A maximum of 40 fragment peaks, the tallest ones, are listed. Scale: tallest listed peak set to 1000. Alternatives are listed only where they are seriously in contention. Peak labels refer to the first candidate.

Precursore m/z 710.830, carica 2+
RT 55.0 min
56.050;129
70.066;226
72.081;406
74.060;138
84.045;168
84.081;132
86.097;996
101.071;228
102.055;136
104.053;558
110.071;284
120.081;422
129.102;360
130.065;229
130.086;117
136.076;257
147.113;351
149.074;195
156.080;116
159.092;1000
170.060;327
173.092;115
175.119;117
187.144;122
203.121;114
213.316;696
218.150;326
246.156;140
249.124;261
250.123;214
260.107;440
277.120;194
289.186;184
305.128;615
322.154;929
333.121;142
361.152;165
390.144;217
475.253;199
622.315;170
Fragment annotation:
| m/z | ion |
|---|---|
| 74.060 | imm(T) |
| 84.045 | imm(E-H2O) |
| 84.081 | imm(K-NH3) |
| 101.071 | imm(Q) |
| 102.055 | imm(E) |
| 120.081 | imm(F) |
| 129.102 | y1-H2O |
| 130.086 | y1-NH3 |
| 136.076 | imm(Y) |
| 147.113 | y1 |
| 159.092 | imm(W) |
| 218.150 | y2 |
| 289.186 | y3 |
| 322.154 | a2 |
| 475.253 | y5 |
| 622.315 | y6 |
Best match: WYGQTYFGEAAK
Assignment confidence: 90%
Modified residues: none
Theoretical neutral mass: 1419.6459 Da
Explained intensity: 42%
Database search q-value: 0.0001
Protein: Neutral endopeptidase O (FTRO_0070370, A0A3F3H2L5)
Neutral mass: 1419.645 Da
Residues the ladder does not order: W1-Y6, G8-E9

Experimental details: organism=Fructobacillus tropaeoli. Recorded for this sample: strain: CRL 2034; material: cell-free extract; medium: MRSf; time: 24 h growth; extract: size-exclusion chromatography selenium peak fraction, trypsin digest. Protein cleavage by trypsin. Tandem mass spectra were obtained on Q Exactive HF by means of HCD fragmentation.